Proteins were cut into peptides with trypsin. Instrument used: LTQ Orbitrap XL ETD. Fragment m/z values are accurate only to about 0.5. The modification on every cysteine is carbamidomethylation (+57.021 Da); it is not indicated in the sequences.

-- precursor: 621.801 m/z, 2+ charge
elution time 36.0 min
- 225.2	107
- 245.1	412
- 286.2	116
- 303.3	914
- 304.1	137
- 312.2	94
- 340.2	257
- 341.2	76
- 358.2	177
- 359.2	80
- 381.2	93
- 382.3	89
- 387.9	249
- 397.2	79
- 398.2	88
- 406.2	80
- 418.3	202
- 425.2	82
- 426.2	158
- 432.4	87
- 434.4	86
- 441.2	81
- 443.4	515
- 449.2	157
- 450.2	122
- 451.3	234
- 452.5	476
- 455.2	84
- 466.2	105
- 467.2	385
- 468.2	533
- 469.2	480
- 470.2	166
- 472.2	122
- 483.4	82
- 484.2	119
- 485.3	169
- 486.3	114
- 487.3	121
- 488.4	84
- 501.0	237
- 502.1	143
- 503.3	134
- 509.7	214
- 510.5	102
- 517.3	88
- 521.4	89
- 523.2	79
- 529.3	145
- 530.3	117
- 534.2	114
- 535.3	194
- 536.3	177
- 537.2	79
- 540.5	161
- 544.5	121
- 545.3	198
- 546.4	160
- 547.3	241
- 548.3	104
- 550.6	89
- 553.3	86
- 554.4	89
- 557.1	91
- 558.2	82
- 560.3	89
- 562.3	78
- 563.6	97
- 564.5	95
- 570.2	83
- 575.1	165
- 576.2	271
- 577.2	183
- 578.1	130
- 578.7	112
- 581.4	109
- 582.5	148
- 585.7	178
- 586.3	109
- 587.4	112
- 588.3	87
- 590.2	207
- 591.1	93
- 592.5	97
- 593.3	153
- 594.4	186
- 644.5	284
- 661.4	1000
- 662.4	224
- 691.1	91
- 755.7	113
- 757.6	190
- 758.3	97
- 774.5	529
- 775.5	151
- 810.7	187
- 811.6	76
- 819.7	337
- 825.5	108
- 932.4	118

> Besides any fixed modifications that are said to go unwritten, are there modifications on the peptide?
Yes, list cyclisation to pyroglutamate on the N-terminus.

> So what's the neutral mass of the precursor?
1241.587 Da, which is the difference m/z − 1.00728 multiplied by 2.

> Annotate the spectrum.
225.2 → b(2)
286.2 → y(2)-NH3
303.3 → y(2)
312.2 → a(3)
340.2 → b(3)
418.3 → y(3)
441.2 → a(4)
451.3 → b(4)-H2O
452.5 → y(7)++
529.3 → y(4)-H2O
547.3 → y(4)
548.3 → y(4) isotope
661.4 → y(5)
662.4 → y(5) isotope
774.5 → y(6)
775.5 → y(6) isotope
825.5 → b(7)

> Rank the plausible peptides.
[Gln->pyro-Glu]-QIDELNEDKR
Estimated confidence: very high

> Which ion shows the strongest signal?
The ion at m/z 661.4 is y(5), corresponding to the last 5 residues (NEDKR), charge 1+.